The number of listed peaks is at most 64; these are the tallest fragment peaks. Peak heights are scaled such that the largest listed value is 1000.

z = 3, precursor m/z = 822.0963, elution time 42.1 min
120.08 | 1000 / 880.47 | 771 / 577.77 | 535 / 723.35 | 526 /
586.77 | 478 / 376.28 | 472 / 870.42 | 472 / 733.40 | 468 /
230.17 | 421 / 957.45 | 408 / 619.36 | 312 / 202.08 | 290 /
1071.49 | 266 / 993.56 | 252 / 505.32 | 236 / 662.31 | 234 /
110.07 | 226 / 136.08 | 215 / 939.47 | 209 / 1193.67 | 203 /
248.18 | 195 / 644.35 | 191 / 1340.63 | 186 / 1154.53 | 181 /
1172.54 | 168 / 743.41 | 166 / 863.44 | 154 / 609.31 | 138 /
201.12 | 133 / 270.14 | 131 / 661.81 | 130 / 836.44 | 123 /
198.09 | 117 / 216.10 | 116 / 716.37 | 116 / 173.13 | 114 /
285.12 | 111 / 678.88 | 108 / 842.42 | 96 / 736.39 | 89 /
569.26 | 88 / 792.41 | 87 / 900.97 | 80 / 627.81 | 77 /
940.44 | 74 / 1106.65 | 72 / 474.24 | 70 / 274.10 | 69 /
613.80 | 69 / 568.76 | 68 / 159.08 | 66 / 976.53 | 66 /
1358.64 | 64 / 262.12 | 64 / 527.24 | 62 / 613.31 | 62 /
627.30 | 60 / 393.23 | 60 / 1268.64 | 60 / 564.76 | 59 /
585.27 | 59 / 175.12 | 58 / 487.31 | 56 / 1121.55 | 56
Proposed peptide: [TMT6plex]-YSENFSNTVSLIFNNEK[TMT6plex] 0.99
Mods: a TMT 6/10/11-plex tag on the N-terminus and a TMT 6/10/11-plex tag on K17; Theoretical neutral mass: 2463.2687 Da; Bonds covered: 15 of 16; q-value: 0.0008; Protein: Porin (EU348_17220, A0A411DR30); Order taken from the database: S2-E3
Peak identities: immonium F = 120.08, immonium Y = 136.08, int(TV-CO) = 173.13, int(NT-H2O) = 198.09, int(TV) = 201.12, int(NT) = 216.10, whole tag = 230.17, int(NF) = 262.12, y1 = 376.28, b1 = 393.23, y2-H2O = 487.31, y2 = 505.32, b3 = 609.31, y3 = 619.36, y4-NH3 = 716.37, b4 = 723.35, y4 = 733.40, y5-NH3 = 863.44, b5 = 870.42, y5 = 880.47, b6 = 957.45, y6-NH3 = 976.53, y6 = 993.56, b7 = 1071.49, y7 = 1106.65, b8-H2O = 1154.53, b8 = 1172.54, y8 = 1193.67, b10-H2O = 1340.63, b10 = 1358.64

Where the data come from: The sample is from Chryseobacterium sp. P567. Sample details: strain: WX1; material: cells; time: 24 h; medium: doxycycline degradation medium. Enzymatic digestion was performed using trypsin. The instrument was Orbitrap Exploris 480, and the fragmentation method was HCD.